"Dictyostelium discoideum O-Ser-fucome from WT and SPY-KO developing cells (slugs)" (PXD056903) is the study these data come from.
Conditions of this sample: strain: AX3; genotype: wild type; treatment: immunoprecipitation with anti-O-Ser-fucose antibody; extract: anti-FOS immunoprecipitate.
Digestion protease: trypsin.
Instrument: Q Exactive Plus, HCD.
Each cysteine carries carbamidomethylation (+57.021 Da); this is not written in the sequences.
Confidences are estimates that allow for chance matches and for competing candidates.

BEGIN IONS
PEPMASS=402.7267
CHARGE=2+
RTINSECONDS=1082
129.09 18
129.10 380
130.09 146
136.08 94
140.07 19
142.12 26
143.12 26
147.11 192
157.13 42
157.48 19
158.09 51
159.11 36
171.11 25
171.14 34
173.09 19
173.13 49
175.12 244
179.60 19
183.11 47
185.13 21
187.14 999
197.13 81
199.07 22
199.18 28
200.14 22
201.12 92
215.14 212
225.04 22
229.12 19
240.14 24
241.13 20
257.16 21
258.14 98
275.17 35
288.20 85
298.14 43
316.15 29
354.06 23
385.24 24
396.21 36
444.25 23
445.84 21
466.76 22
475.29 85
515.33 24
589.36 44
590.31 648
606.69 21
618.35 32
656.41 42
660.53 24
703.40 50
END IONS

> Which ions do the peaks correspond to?
129.10 y1-H2O+ | 130.09 y1-NH3+ | 147.11 y1+ | 173.13 int. SL-CO | 183.11 int. SL-H2O | 187.14 a2+ | 197.13 b2-H2O+ | 201.12 int. SL | 215.14 b2+ | 229.12 int. LD | 257.16 y2-H2O+ | 258.14 y2-NH3+ | 275.17 y2+ | 298.14 int. LDS-H2O | 316.15 int. LDS | 475.29 y4+ | 590.31 y5+ | 703.40 y6+

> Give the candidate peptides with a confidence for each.
TLDSLQK 0.95